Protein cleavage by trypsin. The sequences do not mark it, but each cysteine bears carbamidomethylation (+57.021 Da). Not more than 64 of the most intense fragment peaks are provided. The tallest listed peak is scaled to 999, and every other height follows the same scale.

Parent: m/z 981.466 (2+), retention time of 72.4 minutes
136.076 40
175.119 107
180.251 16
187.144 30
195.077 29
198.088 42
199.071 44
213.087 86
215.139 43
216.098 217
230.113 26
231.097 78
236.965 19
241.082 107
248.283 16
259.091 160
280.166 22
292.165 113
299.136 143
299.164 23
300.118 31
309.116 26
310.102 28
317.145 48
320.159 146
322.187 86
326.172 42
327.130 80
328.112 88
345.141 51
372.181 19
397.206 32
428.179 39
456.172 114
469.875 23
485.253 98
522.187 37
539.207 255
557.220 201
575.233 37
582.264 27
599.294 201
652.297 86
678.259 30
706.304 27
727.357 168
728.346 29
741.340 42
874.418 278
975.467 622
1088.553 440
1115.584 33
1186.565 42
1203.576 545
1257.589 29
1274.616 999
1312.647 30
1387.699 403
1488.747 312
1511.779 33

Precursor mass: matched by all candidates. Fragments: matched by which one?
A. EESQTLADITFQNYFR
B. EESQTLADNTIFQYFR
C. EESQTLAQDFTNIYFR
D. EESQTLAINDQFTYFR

A. Ion matches (b and y): 13 for A, 10 for B, 9 for C and 9 for D.

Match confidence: almost certain, 99%
Annotated peaks:
- imm Y, 136.076
- y1, 175.119
- internal-TL-CO, 187.144
- internal-SQ-H2O, 198.088
- internal-TL, 215.139
- internal-SQ, 216.098
- internal-QT, 230.113
- a2, 231.097
- b2-H2O, 241.082
- b2, 259.091
- internal-SQT-H2O, 299.136
- internal-SQT, 317.145
- y2, 322.187
- internal-ESQ-H2O, 327.130
- b3-H2O, 328.112
- internal-ESQ, 345.141
- b4-H2O, 456.172
- y3, 485.253
- b5-H2O, 557.220
- b5, 575.233
- y4-NH3, 582.264
- y4, 599.294
- y5, 727.357
- b7-H2O, 741.340
- y6, 874.418
- y7, 975.467
- y9-NH3, 1186.565
- y9, 1203.576
- y10-NH3, 1257.589
- y10, 1274.616
- y11, 1387.699
- y12, 1488.747